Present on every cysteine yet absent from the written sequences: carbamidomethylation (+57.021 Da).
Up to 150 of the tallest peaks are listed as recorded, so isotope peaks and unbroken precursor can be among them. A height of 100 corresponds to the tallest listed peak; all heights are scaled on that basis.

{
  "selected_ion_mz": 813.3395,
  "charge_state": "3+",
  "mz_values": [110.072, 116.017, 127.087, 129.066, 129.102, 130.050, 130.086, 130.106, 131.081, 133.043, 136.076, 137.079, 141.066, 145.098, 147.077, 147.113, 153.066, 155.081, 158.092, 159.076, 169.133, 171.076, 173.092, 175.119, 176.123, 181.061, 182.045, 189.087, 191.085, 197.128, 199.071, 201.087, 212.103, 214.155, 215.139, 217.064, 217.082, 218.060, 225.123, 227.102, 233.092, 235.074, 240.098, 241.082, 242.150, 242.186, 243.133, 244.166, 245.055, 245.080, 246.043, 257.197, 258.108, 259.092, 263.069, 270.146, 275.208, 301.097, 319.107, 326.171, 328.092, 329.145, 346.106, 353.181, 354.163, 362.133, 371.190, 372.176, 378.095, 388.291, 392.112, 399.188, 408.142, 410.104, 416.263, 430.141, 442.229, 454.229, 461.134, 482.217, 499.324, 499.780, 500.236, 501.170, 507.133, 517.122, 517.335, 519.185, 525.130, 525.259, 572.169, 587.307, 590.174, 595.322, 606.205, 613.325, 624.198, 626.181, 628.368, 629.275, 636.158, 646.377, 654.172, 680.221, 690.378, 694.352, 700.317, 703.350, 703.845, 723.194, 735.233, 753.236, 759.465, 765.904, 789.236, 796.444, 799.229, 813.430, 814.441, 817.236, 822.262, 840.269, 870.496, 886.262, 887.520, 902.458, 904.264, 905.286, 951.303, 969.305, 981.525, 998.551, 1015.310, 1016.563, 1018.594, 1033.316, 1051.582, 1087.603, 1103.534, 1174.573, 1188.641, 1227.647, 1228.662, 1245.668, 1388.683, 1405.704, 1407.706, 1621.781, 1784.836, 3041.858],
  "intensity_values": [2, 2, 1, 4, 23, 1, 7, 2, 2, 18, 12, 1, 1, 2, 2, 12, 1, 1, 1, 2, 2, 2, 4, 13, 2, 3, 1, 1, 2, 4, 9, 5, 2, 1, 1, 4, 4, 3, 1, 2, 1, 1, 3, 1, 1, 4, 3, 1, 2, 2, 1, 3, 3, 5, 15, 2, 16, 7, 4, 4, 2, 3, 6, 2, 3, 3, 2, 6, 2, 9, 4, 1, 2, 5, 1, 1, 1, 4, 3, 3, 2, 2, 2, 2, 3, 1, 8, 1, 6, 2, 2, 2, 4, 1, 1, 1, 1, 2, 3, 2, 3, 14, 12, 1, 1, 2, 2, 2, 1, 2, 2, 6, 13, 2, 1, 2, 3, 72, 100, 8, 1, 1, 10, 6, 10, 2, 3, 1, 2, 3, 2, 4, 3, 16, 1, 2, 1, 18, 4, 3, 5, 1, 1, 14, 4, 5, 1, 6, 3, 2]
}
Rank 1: M(+15.99)DM(+15.99)DEYSECGTAEQIEEIKK [high, 99%]
Mods: oxidation on M1 and oxidation on M3 | Formula: C98H156N24O42S3
Annotated peaks:
y1-H2O: 129.10
y1-NH3: 130.09
y1-H2O M+1: 130.11
GT-CO internal: 131.08
immonium C(cam): 133.04
immonium Y: 136.08
immonium Y M+1: 137.08
GT-H2O internal: 141.07
TA-CO internal: 145.10
y1: 147.11
TA-H2O internal: 155.08
GT internal: 159.08
TA internal: 173.09
SE-CO internal: 189.09
b2-CH4SO: 199.07
AE internal: 201.09
QI-CO internal: 214.16
IE-CO internal: 215.14
SE internal: 217.08
CG internal: 218.06
IE-H2O internal: 225.12
a2: 235.07
EQ-H2O internal: 240.10
EE-H2O internal: 241.08
QI internal: 242.15
IK internal: 242.19
IE internal: 243.13
b2-H2O: 245.06
y2-H2O: 257.20
EQ internal: 258.11
EE internal: 259.09
b2: 263.07
y2: 275.21
CGT-H2O internal: 301.10
CGT internal: 319.11
AEQ internal: 329.15
b3-CH4SO: 346.11
EQI-H2O internal: 353.18
IEE-H2O internal: 354.16
EQI internal: 371.19
IEE internal: 372.18
DM(+15.99)D internal: 378.10
y3: 388.29
M(+15.99)DE internal: 392.11
DEY internal: 408.14
b3: 410.10
AEQI internal: 442.23
b4-CH4SO: 461.13
y4-H2O: 499.32
y8-H2O++: 499.78
EQIE internal: 500.24
y4: 517.34
b4: 525.13
b5-CH4SO: 590.17
a5: 626.18
y5-H2O: 628.37
b5-H2O: 636.16
y5: 646.38
b5: 654.17
y12-H2O++: 694.35
y12++: 703.35
y12++ M+1: 703.85
b6-CH4SO: 753.24
y6: 759.47
b6-H2O: 799.23
b6: 817.24
b7-CH4SO: 840.27
y7-NH3: 870.50
b7-H2O: 886.26
y7: 887.52
b7: 904.26
y8-H2O: 998.55
b8-H2O: 1015.31
y8: 1016.56
b8: 1033.32
y9: 1087.60
y10: 1188.64
y11-H2O: 1227.65
y11: 1245.67
y12-NH3: 1388.68
y12: 1405.70
y14: 1621.78
y15: 1784.84

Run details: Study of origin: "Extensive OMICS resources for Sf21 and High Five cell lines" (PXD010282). Species listed for the study: Spodoptera frugiperda and Trichoplusia ni. The sample: strain: Sf21; material: cells; extract: tryptic peptides, high pH reversed-phase prefractionated; method: MaxQuant Andromeda peak list, HCD FTMS. The digesting enzyme was trypsin. Note that fragments of known charge are reported as if singly charged.